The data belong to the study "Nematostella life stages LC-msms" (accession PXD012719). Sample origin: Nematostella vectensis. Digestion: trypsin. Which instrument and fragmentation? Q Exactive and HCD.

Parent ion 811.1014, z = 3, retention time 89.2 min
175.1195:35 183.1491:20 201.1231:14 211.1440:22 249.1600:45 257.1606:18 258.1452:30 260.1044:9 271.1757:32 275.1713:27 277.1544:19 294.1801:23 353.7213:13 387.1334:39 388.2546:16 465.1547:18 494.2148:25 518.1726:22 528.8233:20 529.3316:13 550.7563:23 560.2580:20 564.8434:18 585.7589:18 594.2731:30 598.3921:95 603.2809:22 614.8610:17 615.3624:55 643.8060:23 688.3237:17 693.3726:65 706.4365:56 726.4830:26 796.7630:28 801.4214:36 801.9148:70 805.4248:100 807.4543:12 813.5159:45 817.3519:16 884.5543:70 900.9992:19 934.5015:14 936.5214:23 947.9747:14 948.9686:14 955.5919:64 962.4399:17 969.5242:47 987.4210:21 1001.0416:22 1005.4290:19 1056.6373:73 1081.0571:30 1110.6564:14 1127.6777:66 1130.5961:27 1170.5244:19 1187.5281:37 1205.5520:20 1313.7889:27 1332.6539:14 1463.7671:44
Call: [Carbamyl]-KVC[Carbamidomethyl]EAGESTLSVATAASKPLIQK
Chance of being right: 90%
Could also be: none found
Molecular formula: C103H179N29O36S; Monoisotopic mass: 2430.2788 Da; Precursor error: +1.5 ppm; Bonds covered: 18 of 22; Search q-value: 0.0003; Protein: Perilipin (NEMVEDRAFT_v1g237612, A7SZB9); Position in protein: 59-81; Protein's organism: Nematostella vectensis; Neutral mass: 2430.282 Da; Residues the ladder does not order: G6-E7, S8-T9, P19-L20, Q22-K23
Peak annotations:
275.17: y2 +QK
388.25: y3 +I
598.39: y5 +PL
726.48: y6 +K
813.52: y7 +S
884.55: y8 +A
955.59: y9 +A
1056.64: y10 +T
528.82: y10++
1127.68: y11 +A
1313.79: y13 +SV
901.00: y18++
936.52: y19++ +A
1001.04: y20++ +E
1081.06: y21++ +C[Carbamidomethyl]
1130.60: y22++ +V
271.18: b2 +[Carbamyl]-KV
560.26: b4 +C[Carbamidomethyl]E
817.35: b7 +AGE
1005.43: b9 +ST
1205.55: b11 +LS
603.28: b11++
688.32: b13++ +VA
257.16: y2-H2O
258.15: y2-NH3
1110.66: y11-NH3
987.42: b9-H2O
494.21: b9-H2O++
550.76: b10-H2O++
1187.53: b11-H2O
594.27: b11-H2O++
643.81: b12-H2O++
805.42: prec-NH3+++
183.15: PL-CO internal
201.12: LS internal
211.14: PL internal
260.10: VC[Carbamidomethyl] internal